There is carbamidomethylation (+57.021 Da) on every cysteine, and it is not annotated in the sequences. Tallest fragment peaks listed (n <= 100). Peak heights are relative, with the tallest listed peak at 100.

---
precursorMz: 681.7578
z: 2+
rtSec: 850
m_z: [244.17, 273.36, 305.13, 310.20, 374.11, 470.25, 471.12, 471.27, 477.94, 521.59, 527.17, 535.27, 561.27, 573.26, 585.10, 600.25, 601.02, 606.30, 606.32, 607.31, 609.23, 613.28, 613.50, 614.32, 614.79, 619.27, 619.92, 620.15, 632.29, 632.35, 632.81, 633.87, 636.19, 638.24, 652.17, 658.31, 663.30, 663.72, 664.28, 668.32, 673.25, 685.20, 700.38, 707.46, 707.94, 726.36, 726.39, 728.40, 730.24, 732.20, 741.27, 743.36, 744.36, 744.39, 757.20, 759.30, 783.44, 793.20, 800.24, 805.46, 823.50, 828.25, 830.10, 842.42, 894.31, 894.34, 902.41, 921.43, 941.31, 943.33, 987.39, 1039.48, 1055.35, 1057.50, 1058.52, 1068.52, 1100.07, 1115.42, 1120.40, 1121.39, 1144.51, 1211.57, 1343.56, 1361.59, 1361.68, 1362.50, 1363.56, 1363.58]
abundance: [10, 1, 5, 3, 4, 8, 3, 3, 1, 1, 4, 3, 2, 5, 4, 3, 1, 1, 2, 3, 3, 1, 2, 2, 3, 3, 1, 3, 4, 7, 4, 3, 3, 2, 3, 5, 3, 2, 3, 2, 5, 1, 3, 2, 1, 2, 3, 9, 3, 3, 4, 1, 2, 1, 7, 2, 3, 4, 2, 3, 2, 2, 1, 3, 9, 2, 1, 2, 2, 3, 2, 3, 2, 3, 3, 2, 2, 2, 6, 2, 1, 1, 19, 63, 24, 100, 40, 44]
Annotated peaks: parent (1362.50), b5 (757.20), parent-NH3++ (673.25), b4 (620.15), y4 (535.27), b7 (941.31), a6 (800.24), b6 (828.25), y9++ (638.24), y8 (1115.42), y6 (743.36), y5 (606.30)
Potential peptides:
1) SCEY(ph)HALCSR - high, 90%
Monoisotopic mass: 1361.4894 Da; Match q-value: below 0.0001; Organism: Homo sapiens; Measured neutral mass: 1361.501 Da; Order not fixed by the main ion series: E3-Y4, C8-R10

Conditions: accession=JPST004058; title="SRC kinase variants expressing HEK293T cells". Species: Homo sapiens. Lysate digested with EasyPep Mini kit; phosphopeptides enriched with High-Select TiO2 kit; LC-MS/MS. Recorded for this sample: strain: HEK293T; material: cell lysate; extract: TiO2 phosphopeptide enrichment. Proteins were digested with trypsin.